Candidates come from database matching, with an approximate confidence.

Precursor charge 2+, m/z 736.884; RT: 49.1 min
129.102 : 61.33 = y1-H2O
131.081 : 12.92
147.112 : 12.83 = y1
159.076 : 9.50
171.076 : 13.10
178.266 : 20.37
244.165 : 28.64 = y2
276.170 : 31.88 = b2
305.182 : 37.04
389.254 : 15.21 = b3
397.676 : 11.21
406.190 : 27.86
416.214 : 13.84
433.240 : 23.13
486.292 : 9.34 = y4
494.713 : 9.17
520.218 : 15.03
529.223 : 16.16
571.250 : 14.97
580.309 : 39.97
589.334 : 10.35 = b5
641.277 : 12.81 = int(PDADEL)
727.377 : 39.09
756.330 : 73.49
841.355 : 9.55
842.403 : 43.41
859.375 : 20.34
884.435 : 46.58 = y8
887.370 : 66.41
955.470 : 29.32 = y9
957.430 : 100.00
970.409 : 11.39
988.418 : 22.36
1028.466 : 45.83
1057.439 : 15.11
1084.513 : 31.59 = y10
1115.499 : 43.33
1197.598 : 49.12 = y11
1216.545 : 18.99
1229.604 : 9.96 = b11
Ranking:
* FKLEAPDADELPK | 99%
Modifications: none | Monoisotopic mass: 1471.7559 Da | Share of listed intensity explained: 31% | Cleavages seen: 7 of 12 | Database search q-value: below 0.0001

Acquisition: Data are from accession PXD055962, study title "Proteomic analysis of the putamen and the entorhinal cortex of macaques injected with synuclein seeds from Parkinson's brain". Recorded for this sample: organism: Papio (baboon). The protease used was trypsin. Instrument: Orbitrap Fusion Lumos, HCD.